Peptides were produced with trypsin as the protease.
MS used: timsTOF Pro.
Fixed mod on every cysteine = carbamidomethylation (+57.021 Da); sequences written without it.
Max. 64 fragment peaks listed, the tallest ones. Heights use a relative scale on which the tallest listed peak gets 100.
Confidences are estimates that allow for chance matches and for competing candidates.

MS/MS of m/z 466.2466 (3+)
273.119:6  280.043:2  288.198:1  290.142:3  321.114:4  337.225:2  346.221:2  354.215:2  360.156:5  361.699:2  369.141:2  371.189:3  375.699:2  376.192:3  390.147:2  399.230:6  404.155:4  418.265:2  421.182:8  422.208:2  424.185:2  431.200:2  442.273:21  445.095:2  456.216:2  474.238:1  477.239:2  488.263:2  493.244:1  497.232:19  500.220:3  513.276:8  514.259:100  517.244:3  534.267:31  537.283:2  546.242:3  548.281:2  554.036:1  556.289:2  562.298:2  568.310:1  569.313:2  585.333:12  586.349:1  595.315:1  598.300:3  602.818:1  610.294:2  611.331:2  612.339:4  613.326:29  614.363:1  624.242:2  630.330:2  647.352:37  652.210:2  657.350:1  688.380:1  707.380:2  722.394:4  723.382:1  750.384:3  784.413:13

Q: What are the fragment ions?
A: y2 (290.14), y3 (421.18), y4 (534.27), y5 (647.35), y6 (784.41), b3 (399.23), b4 (514.26), b5 (613.33), b6 (750.38), b6²⁺ (375.70), y2-NH3 (273.12), y3-NH3 (404.16), y4-NH3 (517.24), y5-NH3 (630.33), b4-NH3 (497.23), b5-H2O (595.32), b10-H2O²⁺ (602.82), a5 (585.33), a6 (722.39), int. LMD (360.16)

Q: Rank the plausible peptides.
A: RIEDVHLLMDR
Assignment confidence: 99%

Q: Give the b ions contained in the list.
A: b3, b4, b5 and b6.

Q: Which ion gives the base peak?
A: The signal at m/z 514.259 is annotated b4: the first 4 residues (RIED), charge 1+.